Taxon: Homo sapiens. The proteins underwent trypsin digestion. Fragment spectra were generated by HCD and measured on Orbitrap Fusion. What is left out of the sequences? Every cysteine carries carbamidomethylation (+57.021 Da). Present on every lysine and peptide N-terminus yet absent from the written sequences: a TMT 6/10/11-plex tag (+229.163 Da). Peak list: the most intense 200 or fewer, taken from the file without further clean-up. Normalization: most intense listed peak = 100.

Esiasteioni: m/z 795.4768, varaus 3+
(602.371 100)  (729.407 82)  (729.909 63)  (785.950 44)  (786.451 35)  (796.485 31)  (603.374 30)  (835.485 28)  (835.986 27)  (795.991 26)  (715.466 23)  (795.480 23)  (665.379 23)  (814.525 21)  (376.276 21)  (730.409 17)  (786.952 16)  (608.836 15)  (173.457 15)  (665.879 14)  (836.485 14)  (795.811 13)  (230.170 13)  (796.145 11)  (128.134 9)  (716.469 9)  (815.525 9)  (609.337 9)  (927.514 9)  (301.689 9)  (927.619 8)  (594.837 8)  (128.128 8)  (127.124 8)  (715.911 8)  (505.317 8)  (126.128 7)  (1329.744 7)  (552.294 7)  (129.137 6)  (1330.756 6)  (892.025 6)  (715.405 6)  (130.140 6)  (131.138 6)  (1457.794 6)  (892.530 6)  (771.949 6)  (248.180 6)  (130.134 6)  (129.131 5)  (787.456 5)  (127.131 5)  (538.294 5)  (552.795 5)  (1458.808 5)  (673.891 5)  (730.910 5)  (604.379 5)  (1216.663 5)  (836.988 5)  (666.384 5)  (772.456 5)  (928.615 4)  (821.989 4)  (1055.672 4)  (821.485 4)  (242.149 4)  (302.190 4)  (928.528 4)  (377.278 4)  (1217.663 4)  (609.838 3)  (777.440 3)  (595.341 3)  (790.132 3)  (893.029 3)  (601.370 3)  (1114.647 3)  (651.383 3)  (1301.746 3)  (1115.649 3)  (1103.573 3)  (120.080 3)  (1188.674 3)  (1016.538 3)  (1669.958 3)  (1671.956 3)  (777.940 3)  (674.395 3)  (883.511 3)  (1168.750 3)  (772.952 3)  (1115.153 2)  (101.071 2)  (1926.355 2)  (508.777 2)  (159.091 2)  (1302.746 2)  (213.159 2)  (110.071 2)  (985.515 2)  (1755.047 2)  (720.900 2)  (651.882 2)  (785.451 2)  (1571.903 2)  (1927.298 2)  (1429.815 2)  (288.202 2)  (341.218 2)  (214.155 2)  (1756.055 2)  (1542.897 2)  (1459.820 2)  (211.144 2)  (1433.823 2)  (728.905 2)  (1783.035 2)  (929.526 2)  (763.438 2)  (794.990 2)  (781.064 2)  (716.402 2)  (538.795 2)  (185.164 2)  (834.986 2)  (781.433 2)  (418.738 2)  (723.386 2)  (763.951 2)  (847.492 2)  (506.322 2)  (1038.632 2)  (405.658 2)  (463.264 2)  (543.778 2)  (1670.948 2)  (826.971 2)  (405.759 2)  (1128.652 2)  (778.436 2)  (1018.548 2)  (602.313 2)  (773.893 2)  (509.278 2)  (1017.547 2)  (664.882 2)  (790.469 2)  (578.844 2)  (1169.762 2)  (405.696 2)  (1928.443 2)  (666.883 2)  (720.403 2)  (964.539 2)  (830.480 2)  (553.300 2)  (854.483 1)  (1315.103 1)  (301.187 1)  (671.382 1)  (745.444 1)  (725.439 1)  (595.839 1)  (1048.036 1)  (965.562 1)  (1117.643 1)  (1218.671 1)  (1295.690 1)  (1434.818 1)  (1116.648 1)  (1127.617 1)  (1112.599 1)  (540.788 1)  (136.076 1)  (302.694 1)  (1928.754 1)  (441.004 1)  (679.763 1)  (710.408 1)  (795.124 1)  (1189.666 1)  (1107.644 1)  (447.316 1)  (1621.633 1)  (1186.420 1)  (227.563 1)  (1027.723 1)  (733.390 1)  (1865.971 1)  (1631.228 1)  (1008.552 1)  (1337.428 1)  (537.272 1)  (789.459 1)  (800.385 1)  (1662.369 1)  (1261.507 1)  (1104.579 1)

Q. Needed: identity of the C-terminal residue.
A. Lysine, i.e. K.

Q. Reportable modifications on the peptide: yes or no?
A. None to report.

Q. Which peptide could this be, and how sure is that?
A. SRPGFQNSLLQIVIPEK
Chance of being right: 0.99
Not ruled out: none

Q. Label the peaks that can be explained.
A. 602.371 y3, 729.407 b11(2+), 729.909 b11(2+) M+1, 785.950 b12(2+), 786.451 b12(2+) M+1, 603.374 y3 M+1, 835.485 b13(2+), 835.986 b13(2+) M+1, 665.379 b10(2+), 814.525 y5, 376.276 y1, 730.409 b11(2+) M+2, 786.952 b12(2+) M+2, 608.836 b9(2+), 665.879 b10(2+) M+1, 836.485 b13(2+) M+2, 230.170 intact tag, 128.134 reporter ion, 815.525 y5 M+1, 609.337 b9(2+) M+1, 301.689 y3(2+), 128.128 reporter ion, 127.124 reporter ion, 505.317 y2, 126.128 reporter ion, 1329.744 b10, 552.294 b8(2+), 129.137 reporter ion, 1330.756 b10 M+1, 892.025 b14(2+), 130.140 reporter ion, 131.138 reporter ion, 1457.794 b11, 892.530 b14(2+) M+1, 130.134 reporter ion, 129.131 reporter ion, 787.456 b12(2+) M+3, 127.131 reporter ion, 552.795 b8(2+) M+1, 1458.808 b11 M+1, 730.910 b11(2+) M+3, 604.379 y3 M+2, 1216.663 b9, 836.988 b13(2+) M+3, 666.384 b10(2+) M+2, 1055.672 y7, 242.149 int. LQ, 302.190 y3(2+) M+1, 377.278 y1 M+1, 1217.663 b9 M+1, 609.838 b9(2+) M+2, 777.440 b12-NH3(2+), 893.029 b14(2+) M+2, 1301.746 a10, 1103.573 b8, 120.080 imm F, 1188.674 a9, 1016.538 b7, 1669.958 b13, 1671.956 b13 M+2, 777.940 b12-NH3(2+) M+1, 883.511 b14-NH3(2+), 1168.750 y8, 101.071 imm Q, 508.777 b7(2+), 1302.746 a10 M+1, 213.159 int. IV, 1755.047 a14, 720.900 b11-NH3(2+), 1429.815 a11, 341.218 int. QIV, 214.155 int. LQ-CO, 1756.055 a14 M+1, 1459.820 b11 M+2, 211.144 int. IP, 1783.035 b14, 185.164 int. IV-CO, 506.322 y2 M+1, 1038.632 y7-NH3, 543.778 b8-NH3(2+), 1670.948 b13 M+1, 826.971 b13-NH3(2+), 778.436 b12-NH3(2+) M+2, 1018.548 b7 M+2, 509.278 b7(2+) M+1, 1017.547 b7 M+1, 1169.762 y8 M+1, 666.883 b10(2+) M+3, 720.403 b11-H2O(2+), 553.300 b8(2+) M+2, 1218.671 b9 M+2, 302.694 y3(2+) M+2, 1104.579 b8 M+1

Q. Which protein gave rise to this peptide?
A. Disintegrin and metalloproteinase domain-containing protein 32 (ADAM32, Q8TC27), residues 17 to 33.

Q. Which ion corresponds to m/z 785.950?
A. m/z 785.950 is labelled b12(2+), which refers to the first 12 residues (SRPGFQNSLLQI), charge 2+.